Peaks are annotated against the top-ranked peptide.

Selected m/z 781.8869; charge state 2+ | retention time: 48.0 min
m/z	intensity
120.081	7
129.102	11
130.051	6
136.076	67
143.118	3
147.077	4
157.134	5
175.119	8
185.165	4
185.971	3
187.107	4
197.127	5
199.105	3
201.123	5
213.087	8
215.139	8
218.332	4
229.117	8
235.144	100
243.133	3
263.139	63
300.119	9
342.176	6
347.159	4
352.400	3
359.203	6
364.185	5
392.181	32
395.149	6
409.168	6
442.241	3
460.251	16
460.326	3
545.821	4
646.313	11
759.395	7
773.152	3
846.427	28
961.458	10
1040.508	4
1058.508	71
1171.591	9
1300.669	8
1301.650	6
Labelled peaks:
y1	175.12
y3	359.20
y4	460.25
y6	646.31
y7	759.40
y8	846.43
y9	961.46
y10	1058.51
y11	1171.59
b2	263.14
b3	392.18
y3-NH3	342.18
y4-H2O	442.24
y10-H2O	1040.51
a2	235.14
a3	364.19
internal SL	201.12
internal PD	213.09
internal EL-CO	215.14
internal VE	229.12
internal EL	243.13
internal PDS	300.12
Y immonium	136.08
Rank 1: YVELPDSLGETPSR (very strong)
Error: -2.0 ppm; Cleavages seen: 10 of 13; Precursor neutral mass: 1561.759 Da; Termini: one end was not made by the enzyme

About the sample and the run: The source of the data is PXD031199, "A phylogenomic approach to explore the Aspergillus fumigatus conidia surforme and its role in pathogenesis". Sample details: material: conidial surface peptides (trypsin shaving); medium: potato dextrose agar. Digestion enzyme: trypsin. Data acquired on Q Exactive HF.